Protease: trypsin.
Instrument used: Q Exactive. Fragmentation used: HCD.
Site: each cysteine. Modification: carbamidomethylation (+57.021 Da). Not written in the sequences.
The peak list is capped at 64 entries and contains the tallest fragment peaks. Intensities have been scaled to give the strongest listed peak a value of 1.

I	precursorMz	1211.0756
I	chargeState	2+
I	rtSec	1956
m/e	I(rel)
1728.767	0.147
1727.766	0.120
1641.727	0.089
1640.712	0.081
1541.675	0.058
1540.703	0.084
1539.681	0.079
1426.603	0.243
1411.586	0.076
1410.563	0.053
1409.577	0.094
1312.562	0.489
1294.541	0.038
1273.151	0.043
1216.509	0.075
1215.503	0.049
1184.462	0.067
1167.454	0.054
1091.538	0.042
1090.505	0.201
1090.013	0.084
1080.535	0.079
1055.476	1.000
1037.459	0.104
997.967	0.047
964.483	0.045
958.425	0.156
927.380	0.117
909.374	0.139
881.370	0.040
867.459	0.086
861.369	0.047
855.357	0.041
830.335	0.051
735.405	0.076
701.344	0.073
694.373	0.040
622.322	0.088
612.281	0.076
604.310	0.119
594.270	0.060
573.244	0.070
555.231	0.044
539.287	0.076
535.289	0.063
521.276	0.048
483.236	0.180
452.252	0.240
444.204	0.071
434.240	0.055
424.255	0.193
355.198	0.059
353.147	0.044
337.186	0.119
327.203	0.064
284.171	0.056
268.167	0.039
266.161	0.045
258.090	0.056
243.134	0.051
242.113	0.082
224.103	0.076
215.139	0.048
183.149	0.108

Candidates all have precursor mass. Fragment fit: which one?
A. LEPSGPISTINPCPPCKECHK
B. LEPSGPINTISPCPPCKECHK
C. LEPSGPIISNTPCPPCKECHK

It is A, LEPSGPISTINPCPPCKECHK.

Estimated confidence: 99%
Annotated peaks:
ion	m/z
a2+	215.139
int PSG-H2O	224.103
int PSG	242.113
b2+	243.134
int PC	258.090
y2-H2O+	266.161
int GPI	268.167
y2+	284.171
int SGPI	355.198
y3+	444.204
int PSGPI	452.252
int PPCK	483.236
y4-H2O+	555.231
y4+	573.244
int PPCKE	612.281
b7+	694.373
y5+	701.344
y6+	861.369
y7+	958.425
y17++	997.967
y8-H2O+	1037.459
y8+	1055.476
y19++	1090.013
y19++ isotope	1090.505
y9+	1215.503
y10-H2O+	1294.541
y10+	1312.562
y11-NH3+	1409.577
y11+	1426.603
y12+	1539.681
y13+	1640.712
y13+ isotope	1641.727
y14+	1727.766
y14+ isotope	1728.767